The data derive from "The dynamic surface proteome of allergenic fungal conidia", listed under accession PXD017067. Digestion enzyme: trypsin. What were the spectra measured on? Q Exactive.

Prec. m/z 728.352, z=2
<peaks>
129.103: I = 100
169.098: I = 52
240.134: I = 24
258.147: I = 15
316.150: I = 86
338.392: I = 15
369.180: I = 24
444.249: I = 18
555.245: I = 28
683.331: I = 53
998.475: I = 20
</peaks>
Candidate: KEEAPAAEGEKPAE
Match probability: 90%
PTMs: none
Calculated monoisotopic mass: 1454.6889 Da
Explained intensity: 61%
From protein: 14-3-3 family protein ArtA, putative (AFUA_2G03290, Q4WI29)
Location: 248-261
Order not fixed by the main ion series: K1-E2, E3-A4, P5-E10, P12-E14
Peak annotations:
<peaks>
129.103: I = 100 = ?
169.098: I = 52 = int AP
240.134: I = 24 = b2-H2O
258.147: I = 15 = b2
316.150: I = 86 = y3
338.392: I = 15 = ?
369.180: I = 24 = b3-H2O
444.249: I = 18 = y4
555.245: I = 28 = int PAAEGE
683.331: I = 53 = ?
998.475: I = 20 = y10
</peaks>